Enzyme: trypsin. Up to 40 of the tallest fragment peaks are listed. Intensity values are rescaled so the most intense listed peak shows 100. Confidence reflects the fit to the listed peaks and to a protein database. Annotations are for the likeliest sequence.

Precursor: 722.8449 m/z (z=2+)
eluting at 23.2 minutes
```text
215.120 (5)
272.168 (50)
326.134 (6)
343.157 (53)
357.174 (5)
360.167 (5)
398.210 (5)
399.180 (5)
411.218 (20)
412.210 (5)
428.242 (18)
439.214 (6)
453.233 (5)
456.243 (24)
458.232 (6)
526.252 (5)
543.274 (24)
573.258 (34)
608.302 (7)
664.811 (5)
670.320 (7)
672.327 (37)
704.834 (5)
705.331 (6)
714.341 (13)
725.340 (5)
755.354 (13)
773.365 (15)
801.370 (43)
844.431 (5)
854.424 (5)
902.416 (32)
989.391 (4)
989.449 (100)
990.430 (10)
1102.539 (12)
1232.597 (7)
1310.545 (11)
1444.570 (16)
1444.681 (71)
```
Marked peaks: [(989.449, "y9"), (1444.681, "parent"), (343.157, "b3"), (272.168, "y2"), (801.370, "y7"), (672.327, "y6"), (573.258, "y5"), (902.416, "y8"), (456.243, "b4"), (543.274, "b5"), (773.365, "b7"), (714.341, "parent-NH3^2+"), (755.354, "b7-H2O"), (1102.539, "y10"), (439.214, "b4-NH3"), (326.134, "b3-NH3"), (458.232, "y4"), (526.252, "b5-NH3"), (854.424, "b8-H2O"), (357.174, "internal NEI")]
Suggested sequence: VNEISTEVDADPR - high, 99%
Modified residues: none | Chemical formula: C59H97N17O25 | Monoisotopic mass: 1443.6842 Da | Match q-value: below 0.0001 | Observed mass: 1443.675 Da